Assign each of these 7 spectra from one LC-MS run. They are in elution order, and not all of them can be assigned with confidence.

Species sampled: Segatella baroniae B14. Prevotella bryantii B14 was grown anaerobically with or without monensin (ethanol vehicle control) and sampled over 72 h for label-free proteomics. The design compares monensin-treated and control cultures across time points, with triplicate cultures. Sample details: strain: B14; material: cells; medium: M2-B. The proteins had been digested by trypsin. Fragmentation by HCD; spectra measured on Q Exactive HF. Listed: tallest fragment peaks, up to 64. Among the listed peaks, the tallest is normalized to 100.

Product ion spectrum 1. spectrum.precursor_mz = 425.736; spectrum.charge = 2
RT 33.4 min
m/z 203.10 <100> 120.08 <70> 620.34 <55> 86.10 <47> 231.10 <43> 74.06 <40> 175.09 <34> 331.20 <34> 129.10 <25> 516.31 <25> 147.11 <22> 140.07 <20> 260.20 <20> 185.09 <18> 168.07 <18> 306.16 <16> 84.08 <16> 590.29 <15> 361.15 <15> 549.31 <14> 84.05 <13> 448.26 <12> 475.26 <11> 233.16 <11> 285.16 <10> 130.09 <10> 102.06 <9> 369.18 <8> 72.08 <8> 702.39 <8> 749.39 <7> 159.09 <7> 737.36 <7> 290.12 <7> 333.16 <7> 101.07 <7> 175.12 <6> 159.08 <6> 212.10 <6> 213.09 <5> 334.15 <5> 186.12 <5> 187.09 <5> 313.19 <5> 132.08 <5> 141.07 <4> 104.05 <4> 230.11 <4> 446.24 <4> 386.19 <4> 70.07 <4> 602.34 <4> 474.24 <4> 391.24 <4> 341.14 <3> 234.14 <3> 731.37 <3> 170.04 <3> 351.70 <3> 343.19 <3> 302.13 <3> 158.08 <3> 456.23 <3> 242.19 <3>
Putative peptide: FWGKPSK picked at isotope +1
Probability correct: 95%
Labelled peaks: 147.11 y1+, 234.14 y2+, 331.20 y3+, 516.31 y5+, 702.39 y6+, 351.70 y6++, 334.15 b2+, 129.10 y1-H2O+, 130.09 y1-NH3+, 313.19 y3-H2O+, 343.19 y6-NH3++, 306.16 a2+, 70.07 P immonium, 84.08 K-NH3 immonium, 120.08 F immonium, 159.09 W immonium

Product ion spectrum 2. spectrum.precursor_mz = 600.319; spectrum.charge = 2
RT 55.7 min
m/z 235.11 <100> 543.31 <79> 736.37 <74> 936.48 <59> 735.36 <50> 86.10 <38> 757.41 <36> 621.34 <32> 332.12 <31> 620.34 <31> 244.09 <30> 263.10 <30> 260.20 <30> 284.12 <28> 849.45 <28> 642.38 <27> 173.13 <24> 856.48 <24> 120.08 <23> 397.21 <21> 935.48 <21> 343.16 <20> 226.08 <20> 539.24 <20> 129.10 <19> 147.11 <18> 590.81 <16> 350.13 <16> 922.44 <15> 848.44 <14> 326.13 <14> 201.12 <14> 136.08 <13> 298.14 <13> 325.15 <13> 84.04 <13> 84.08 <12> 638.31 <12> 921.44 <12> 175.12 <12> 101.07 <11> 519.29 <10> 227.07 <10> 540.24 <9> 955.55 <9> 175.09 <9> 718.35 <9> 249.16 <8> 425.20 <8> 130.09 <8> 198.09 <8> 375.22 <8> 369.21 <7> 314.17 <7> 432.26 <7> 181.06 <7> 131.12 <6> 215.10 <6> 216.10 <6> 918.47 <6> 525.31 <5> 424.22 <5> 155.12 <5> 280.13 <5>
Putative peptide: QDVVDVPADLK picked at isotope +1
Probability correct: 99%
Labelled peaks: 147.11 y1+, 260.20 y2+, 375.22 y3+, 543.31 y5+, 642.38 y6+, 757.41 y7+, 856.48 y8+, 955.55 y9+, 244.09 b2+, 343.16 b3+, 129.10 y1-H2O+, 130.09 y1-NH3+, 525.31 y5-H2O+, 226.08 b2-H2O+, 227.07 b2-NH3+, 325.15 b3-H2O+, 326.13 b3-NH3+, 424.22 b4-H2O+, 425.20 b4-NH3+, 539.24 b5-H2O+, 638.31 b6-H2O+, 735.36 b7-H2O+, 921.44 b9-H2O+, 101.07 a1+, 216.10 a2+, 590.81 parent-H2O++, 215.10 int(DV), 284.12 int(PAD), 314.17 int(DVV), 397.21 int(PADL), 84.04 Q-NH3 immonium, 84.08 K-NH3 immonium, 86.10 L/I immonium, 736.37 b7-H2O+ iso1, 922.44 b9-H2O+ iso1

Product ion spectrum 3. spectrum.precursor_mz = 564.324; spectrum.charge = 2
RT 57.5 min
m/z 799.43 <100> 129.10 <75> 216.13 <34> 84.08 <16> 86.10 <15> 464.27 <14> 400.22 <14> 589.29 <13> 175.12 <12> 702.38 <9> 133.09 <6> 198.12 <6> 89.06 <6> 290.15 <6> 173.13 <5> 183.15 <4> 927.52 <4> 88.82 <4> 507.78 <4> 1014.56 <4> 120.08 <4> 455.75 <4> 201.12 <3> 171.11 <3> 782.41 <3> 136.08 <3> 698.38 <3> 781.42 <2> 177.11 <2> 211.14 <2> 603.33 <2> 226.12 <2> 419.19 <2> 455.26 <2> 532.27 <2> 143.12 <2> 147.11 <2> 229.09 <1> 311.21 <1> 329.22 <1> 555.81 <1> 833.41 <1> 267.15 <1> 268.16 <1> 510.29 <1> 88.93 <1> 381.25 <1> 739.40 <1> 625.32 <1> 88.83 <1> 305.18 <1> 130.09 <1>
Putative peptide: ISKPLGLEDR
Probability correct: 99%
Labelled peaks: 175.12 y1+, 290.15 y2+, 419.19 y3+, 532.27 y4+, 589.29 y5+, 702.38 y6+, 799.43 y7+, 400.22 y7++, 927.52 y8+, 464.27 y8++, 1014.56 y9+, 507.78 y9++, 201.12 b2+, 329.22 b3+, 781.42 y7-H2O+, 782.41 y7-NH3+, 455.26 y8-H2O++, 455.75 y8-NH3++, 311.21 b3-H2O+, 173.13 a2+, 555.81 parent-NH3++, 143.12 int(LG-CO), 171.11 int(LG), 183.15 int(PL-CO), 198.12 int(SK-H2O), 211.14 int(PL), 216.13 int(SK), 268.16 int(PLG), 381.25 int(PLGL), 510.29 int(PLGLE), 625.32 int(PLGLED), 84.08 K-NH3 immonium, 86.10 L/I immonium

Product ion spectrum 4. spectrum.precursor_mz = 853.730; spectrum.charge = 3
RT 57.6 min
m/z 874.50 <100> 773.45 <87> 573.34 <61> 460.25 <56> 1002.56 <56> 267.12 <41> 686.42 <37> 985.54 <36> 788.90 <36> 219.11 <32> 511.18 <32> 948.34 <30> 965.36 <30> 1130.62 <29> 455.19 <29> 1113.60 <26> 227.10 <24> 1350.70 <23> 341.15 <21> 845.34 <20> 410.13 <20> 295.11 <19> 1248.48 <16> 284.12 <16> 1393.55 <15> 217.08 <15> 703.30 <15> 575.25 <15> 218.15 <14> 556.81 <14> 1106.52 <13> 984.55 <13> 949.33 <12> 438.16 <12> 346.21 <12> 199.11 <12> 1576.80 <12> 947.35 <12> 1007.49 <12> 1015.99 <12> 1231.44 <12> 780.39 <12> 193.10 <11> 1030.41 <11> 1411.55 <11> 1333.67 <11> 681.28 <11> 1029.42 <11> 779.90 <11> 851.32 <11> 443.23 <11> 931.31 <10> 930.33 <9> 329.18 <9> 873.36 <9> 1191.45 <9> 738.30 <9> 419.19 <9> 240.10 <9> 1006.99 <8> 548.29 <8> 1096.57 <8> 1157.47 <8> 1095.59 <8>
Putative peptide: YMDTPENNP(ox)EGYQQTSLLNQAK picked at isotope +2
Probability correct: 85%
Labelled peaks: 218.15 y2+, 346.21 y3+, 460.25 y4+, 573.34 y5+, 686.42 y6+, 773.45 y7+, 874.50 y8+, 1002.56 y9+, 1130.62 y10+, 1350.70 y12+, 295.11 b2+, 511.18 b4+, 851.32 b7+, 965.36 b8+, 329.18 y3-NH3+, 443.23 y4-NH3+, 984.55 y9-H2O+, 985.54 y9-NH3+, 1113.60 y10-NH3+, 556.81 y10-H2O++, 1333.67 y12-NH3+, 947.35 b8-H2O+, 948.34 b8-NH3+, 267.12 a2+, 199.11 int(TP), 217.08 int(DT), 227.10 int(PE), 341.15 int(PEN), 455.19 int(PENN)

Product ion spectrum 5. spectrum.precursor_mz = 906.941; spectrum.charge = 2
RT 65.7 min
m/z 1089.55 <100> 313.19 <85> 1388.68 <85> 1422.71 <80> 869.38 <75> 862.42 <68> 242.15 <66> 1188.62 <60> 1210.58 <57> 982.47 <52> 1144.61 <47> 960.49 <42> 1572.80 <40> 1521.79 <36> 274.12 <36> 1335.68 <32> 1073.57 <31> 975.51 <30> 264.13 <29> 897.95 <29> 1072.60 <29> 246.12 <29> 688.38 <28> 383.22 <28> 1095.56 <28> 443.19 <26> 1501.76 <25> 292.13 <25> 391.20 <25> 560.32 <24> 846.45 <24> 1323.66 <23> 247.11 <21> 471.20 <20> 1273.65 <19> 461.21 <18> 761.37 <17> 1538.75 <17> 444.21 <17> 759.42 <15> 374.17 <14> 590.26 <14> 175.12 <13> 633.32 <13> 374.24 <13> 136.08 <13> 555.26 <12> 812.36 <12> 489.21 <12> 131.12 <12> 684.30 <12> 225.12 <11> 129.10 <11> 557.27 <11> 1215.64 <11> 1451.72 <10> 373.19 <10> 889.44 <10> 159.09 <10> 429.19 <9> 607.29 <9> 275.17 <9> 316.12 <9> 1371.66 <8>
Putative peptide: SWSGAIDILGQEGDHAR picked at isotope +1
Probability correct: 99%
Labelled peaks: 175.12 y1+, 383.22 y3+, 555.26 y5+, 684.30 y6+, 812.36 y7+, 869.38 y8+, 982.47 y9+, 1095.56 y10+, 1210.58 y11+, 1323.66 y12+, 1451.72 y14+, 1538.75 y15+, 274.12 b2+, 489.21 b5+, 761.37 y15-NH3++, 471.20 b5-H2O+, 246.12 a2+, 242.15 int(GAI), 159.09 W immonium

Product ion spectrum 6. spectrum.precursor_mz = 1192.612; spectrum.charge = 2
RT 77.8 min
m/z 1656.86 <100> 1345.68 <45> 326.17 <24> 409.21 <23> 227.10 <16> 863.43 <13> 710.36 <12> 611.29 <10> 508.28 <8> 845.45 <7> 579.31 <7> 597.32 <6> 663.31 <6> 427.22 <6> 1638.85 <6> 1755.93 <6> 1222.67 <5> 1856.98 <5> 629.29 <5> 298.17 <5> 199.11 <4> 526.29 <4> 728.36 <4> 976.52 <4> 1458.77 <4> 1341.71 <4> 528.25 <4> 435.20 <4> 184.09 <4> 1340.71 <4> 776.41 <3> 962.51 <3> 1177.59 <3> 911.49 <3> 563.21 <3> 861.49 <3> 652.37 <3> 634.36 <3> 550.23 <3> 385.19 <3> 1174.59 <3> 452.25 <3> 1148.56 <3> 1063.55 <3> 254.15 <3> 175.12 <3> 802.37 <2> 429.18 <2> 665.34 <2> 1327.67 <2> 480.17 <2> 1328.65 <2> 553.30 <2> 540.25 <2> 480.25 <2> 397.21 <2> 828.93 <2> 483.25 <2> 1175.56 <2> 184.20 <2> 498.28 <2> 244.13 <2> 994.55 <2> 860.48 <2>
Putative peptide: AMPEVTVPTIPANTVSILDC(pam)GGK
Probability correct: 70%
Labelled peaks: 435.20 y4+, 550.23 y5+, 663.31 y6+, 863.43 y8+, 962.51 y9+, 1063.55 y10+, 1177.59 y11+, 1345.68 y13+, 1458.77 y14+, 1656.86 y16+, 828.93 y16++, 1755.93 y17+, 1856.98 y18+, 429.18 b4+, 528.25 b5+, 629.29 b6+, 728.36 b7+, 244.13 y3-NH3+, 1327.67 y13-H2O+, 1328.65 y13-NH3+, 1638.85 y16-H2O+, 611.29 b6-H2O+, 710.36 b7-H2O+, 199.11 int(PT), 227.10 int(PE), 298.17 int(TVP), 326.17 int(PEV), 427.22 int(PEVT), 526.29 int(PEVTV)

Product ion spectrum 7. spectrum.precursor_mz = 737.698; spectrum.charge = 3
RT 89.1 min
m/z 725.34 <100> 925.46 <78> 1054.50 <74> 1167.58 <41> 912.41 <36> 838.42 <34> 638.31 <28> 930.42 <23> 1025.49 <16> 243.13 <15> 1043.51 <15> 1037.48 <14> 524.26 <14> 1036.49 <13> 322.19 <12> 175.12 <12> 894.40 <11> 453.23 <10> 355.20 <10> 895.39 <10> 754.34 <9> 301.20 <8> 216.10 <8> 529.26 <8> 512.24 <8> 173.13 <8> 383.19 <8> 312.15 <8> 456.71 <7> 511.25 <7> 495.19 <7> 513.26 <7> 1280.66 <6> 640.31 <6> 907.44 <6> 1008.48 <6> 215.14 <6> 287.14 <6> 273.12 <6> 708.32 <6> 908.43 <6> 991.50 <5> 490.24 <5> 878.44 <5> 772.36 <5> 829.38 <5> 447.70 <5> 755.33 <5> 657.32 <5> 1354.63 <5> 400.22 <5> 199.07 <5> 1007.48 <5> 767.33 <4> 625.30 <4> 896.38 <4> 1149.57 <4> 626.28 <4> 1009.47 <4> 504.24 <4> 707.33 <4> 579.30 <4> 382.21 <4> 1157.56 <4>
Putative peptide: QSAIEQDGTILESLSNAMFR picked at isotope +1
Probability correct: 99%
Labelled peaks: 175.12 y1+, 322.19 y2+, 453.23 y3+, 524.26 y4+, 638.31 y5+, 725.34 y6+, 838.42 y7+, 925.46 y8+, 1054.50 y9+, 1167.58 y10+, 1280.66 y11+, 216.10 b2+, 287.14 b3+, 400.22 b4+, 529.26 b5+, 657.32 b6+, 772.36 b7+, 829.38 b8+, 930.42 b9+, 1043.51 b10+, 707.33 y6-H2O+, 708.32 y6-NH3+, 907.44 y8-H2O+, 908.43 y8-NH3+, 1036.49 y9-H2O+, 1037.48 y9-NH3+, 1149.57 y10-H2O+, 199.07 b2-NH3+, 382.21 b4-H2O+, 383.19 b4-NH3+, 511.25 b5-H2O+, 512.24 b5-NH3+, 754.34 b7-H2O+, 755.33 b7-NH3+, 912.41 b9-H2O+, 1025.49 b10-H2O+, 1354.63 b13-H2O+, 215.14 int(TI), 243.13 int(IE), 273.12 int(SNA)